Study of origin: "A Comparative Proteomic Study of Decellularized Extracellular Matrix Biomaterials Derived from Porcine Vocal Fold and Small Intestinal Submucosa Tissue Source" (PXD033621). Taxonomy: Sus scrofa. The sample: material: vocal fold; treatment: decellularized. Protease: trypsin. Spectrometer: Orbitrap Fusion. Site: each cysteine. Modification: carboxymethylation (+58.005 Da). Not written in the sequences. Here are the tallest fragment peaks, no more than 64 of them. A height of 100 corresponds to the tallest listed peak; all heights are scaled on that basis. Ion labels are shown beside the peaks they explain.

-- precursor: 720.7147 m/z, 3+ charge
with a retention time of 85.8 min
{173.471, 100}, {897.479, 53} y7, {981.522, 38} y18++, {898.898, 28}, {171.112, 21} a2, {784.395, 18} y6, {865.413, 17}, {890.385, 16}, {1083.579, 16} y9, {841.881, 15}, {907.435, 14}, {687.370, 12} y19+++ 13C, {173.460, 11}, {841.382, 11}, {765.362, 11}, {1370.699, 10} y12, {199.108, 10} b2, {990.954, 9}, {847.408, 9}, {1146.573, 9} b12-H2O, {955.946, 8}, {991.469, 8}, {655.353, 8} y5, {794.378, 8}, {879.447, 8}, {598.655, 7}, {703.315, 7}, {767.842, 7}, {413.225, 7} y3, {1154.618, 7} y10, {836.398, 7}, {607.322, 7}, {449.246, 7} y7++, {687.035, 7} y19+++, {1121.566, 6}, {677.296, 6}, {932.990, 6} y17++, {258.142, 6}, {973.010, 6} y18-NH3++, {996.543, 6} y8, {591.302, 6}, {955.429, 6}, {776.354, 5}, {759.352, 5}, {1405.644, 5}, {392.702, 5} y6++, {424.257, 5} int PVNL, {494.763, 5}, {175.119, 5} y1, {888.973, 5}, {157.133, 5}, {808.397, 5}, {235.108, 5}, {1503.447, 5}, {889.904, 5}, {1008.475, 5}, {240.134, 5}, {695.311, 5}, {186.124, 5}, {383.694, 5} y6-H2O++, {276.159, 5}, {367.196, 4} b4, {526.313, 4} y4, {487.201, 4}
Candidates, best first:
- TPPAPVNLSEASVLEEIHTR: confident
Mods: none; Formula: C94H154N26O32; Bond coverage: 14 of 19; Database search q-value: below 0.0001; Precursor neutral mass: 2159.122 Da; Order taken from the database: P5-L8, S9-E10, H18-T19